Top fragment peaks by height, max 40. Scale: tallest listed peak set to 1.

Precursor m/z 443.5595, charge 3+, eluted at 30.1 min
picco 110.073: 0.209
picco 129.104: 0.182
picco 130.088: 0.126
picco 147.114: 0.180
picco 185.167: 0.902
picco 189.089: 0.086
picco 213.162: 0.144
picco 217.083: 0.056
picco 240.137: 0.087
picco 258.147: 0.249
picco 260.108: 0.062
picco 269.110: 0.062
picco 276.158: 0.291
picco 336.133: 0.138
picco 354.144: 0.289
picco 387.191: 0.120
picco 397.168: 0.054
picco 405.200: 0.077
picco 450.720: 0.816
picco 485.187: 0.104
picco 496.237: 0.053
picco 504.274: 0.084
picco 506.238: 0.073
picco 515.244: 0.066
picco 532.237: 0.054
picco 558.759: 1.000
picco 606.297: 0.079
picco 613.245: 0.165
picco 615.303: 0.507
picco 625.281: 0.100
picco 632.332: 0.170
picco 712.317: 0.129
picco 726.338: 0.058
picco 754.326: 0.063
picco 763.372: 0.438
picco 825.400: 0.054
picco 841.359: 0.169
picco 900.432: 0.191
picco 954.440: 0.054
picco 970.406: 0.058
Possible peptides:
1. VISEHMQVEEK - 0.99
Mass error: +9.4 ppm
Backbone bonds with an ion: 10 of 10
Species: Homo sapiens
Peaks accounted for: y1 = 147.11 | y2 = 276.16 | y3 = 405.20 | y4 = 504.27 | y5 = 632.33 | y6 = 763.37 | y7 = 900.43 | y7 2+ = 450.72 | y8 2+ = 515.24 | y9 2+ = 558.76 | y10 2+ = 615.30 | b2 = 213.16 | b7 = 825.40 | y1-H2O = 129.10 | y1-NH3 = 130.09 | y2-H2O = 258.15 | y3-H2O = 387.19 | y8-H2O 2+ = 506.24 | y10-H2O 2+ = 606.30 | a2 = 185.17 | SE-CO internal = 189.09 | SE internal = 217.08 | MQ internal = 260.11 | HM internal = 269.11 | SEH-H2O internal = 336.13 | SEH internal = 354.14 | HMQ internal = 397.17 | SEHM internal = 485.19 | HMQV internal = 496.24 | H immonium = 110.07

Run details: Source organism: Homo sapiens. Acquired with HCD fragmentation.